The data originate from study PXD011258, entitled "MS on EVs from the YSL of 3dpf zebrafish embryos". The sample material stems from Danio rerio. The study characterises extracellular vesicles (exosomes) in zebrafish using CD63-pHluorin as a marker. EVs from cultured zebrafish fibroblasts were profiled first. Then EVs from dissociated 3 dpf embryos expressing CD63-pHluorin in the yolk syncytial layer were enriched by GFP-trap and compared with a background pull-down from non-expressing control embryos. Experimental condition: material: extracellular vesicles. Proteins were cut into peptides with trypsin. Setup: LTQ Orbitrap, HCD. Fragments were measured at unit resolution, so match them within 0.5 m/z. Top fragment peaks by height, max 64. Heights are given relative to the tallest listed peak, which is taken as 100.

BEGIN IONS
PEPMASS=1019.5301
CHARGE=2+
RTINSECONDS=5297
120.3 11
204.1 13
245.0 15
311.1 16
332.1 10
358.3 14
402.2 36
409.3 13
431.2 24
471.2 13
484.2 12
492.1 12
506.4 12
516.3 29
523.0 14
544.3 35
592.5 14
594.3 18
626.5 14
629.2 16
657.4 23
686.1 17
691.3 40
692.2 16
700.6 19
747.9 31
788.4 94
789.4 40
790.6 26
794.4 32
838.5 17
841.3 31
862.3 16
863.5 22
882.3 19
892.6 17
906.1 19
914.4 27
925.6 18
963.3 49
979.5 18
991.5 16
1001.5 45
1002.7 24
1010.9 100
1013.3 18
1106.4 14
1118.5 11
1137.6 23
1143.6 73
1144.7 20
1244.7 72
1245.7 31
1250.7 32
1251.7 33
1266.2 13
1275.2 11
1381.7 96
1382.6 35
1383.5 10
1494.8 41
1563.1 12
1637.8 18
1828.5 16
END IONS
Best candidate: IPFWIHTGNAIPSSDQVR
Certainty: 99%
Modified residues: none; Chemical formula: C93H140N26O26; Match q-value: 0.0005; Protein's organism: Danio rerio
Fragment ions:
  1010.9 precursor-H2O++
  1381.7 y13
  788.4 y7
  1143.6 y11
  1244.7 y12
  963.3 y17++
  1494.8 y14
  789.4 y7 isotope
  691.3 y6
  402.2 y3
  544.3 b4
  1382.6 y13 isotope
  794.4 b6
  1250.7 b11
  747.9 y14++
  841.3 y15++
  1245.7 y12 isotope
  516.3 a4
  914.4 y16++
  1137.6 b10
  657.4 b5
  1144.7 y11 isotope
  692.2 y6 isotope
  358.3 b3
  120.3 F immonium